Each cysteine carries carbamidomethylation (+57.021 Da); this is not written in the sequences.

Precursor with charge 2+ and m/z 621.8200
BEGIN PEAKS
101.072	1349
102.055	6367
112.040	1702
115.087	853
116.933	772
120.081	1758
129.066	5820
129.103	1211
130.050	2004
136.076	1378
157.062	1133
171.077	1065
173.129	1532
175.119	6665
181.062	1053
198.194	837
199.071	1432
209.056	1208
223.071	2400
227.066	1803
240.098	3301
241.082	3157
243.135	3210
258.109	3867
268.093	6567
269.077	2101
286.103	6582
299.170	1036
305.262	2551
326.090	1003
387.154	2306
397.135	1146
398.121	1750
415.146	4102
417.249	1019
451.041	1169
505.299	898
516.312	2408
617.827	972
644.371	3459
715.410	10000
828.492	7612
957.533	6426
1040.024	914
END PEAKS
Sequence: [+42.0106]-NEELAQVLER
Posterior probability: 0.65
Marked peaks:
BEGIN PEAKS
101.072	1349 (immonium Q)
102.055	6367 (immonium E)
112.040	1702 (n/a)
115.087	853 (n/a)
116.933	772 (n/a)
120.081	1758 (n/a)
129.066	5820 (a1)
129.103	1211 (n/a)
130.050	2004 (n/a)
136.076	1378 (n/a)
157.062	1133 (b1)
171.077	1065 (n/a)
173.129	1532 (n/a)
175.119	6665 (y1)
181.062	1053 (n/a)
198.194	837 (n/a)
199.071	1432 (n/a)
209.056	1208 (n/a)
223.071	2400 (n/a)
227.066	1803 (n/a)
240.098	3301 (n/a)
241.082	3157 (n/a)
243.135	3210 (internal EL)
258.109	3867 (a2)
268.093	6567 (b2-H2O)
269.077	2101 (b2-NH3)
286.103	6582 (b2)
299.170	1036 (internal AQV)
305.262	2551 (n/a)
326.090	1003 (n/a)
387.154	2306 (a3)
397.135	1146 (b3-H2O)
398.121	1750 (b3-NH3)
415.146	4102 (b3)
417.249	1019 (y3)
451.041	1169 (n/a)
505.299	898 (n/a)
516.312	2408 (y4)
617.827	972 (n/a)
644.371	3459 (y5)
715.410	10000 (y6)
828.492	7612 (y7)
957.533	6426 (y8)
1040.024	914 (n/a)
END PEAKS

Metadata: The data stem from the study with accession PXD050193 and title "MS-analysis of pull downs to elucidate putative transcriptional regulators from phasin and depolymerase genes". The biological source of the sample is Cupriavidus necator H16. Experimental condition: strain: Re2058/pCB113 (derived from H16); material: promoter pull-down eluate from crude protein extract; medium: mineral salts medium with canola oil and urea; treatment: promoter DNA pull-down. Protease used: trypsin. Acquisition was done on Q Exactive HF. These are deconvoluted peaks, so an ion of higher charge, the precursor included, can appear at its 1+ m/z.